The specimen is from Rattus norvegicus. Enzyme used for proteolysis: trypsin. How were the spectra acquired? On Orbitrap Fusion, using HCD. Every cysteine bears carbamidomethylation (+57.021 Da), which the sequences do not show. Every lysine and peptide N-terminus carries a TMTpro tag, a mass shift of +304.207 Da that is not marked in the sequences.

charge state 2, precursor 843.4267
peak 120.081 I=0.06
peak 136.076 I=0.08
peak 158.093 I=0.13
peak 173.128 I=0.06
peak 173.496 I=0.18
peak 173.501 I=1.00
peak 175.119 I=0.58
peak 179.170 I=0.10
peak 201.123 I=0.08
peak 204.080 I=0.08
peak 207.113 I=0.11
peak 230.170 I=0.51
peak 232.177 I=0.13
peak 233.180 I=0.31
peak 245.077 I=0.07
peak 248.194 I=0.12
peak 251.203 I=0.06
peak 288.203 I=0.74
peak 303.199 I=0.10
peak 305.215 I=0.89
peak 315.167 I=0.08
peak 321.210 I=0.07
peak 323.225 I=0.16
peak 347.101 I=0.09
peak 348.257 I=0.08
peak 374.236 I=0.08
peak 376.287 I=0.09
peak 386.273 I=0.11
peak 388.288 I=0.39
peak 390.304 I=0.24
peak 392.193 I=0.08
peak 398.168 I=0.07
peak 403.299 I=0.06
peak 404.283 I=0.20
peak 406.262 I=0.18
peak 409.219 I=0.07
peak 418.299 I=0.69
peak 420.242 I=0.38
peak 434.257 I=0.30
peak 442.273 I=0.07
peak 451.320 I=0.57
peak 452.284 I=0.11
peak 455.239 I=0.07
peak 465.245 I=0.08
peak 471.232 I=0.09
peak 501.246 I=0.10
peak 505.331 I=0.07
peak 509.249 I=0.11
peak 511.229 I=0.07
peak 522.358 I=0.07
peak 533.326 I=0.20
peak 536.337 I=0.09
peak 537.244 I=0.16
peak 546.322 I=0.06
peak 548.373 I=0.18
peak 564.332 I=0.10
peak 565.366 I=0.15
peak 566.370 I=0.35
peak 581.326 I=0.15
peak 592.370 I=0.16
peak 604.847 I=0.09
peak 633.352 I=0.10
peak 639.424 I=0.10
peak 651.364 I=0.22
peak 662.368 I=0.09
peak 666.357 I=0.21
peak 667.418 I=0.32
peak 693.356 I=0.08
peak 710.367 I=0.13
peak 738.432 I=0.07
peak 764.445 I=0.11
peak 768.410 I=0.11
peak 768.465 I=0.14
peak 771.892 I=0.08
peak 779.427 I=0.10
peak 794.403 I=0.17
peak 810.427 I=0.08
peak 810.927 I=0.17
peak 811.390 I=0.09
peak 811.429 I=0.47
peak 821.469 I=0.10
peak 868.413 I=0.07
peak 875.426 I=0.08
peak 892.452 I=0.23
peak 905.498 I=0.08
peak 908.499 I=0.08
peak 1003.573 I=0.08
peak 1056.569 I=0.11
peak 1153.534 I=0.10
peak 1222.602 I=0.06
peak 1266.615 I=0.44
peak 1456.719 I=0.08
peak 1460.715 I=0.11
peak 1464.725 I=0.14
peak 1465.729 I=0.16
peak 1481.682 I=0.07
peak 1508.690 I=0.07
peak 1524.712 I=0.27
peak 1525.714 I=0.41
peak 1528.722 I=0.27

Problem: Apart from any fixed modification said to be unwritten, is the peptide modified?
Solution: No reportable modification.

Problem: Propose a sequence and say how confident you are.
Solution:
  DLCTPETGVSFR, confident, 99%

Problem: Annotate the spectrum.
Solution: 175.119 is y1+ +R | 409.219 is y3+ +SF | 666.357 is y6+ +TGV | 892.452 is y8+ +PE | 1153.534 is y10+ +CT | 1266.615 is y11+ +L | 420.242 is b1+ +D | 533.326 is b2+ +L | 693.356 is b3+ +C | 794.403 is b4+ +T | 158.093 is y1-NH3+ | 392.193 is y3-NH3+ | 875.426 is y8-NH3+ | 505.331 is a2+ | 120.081 is imm F | 305.215 is cleaved tag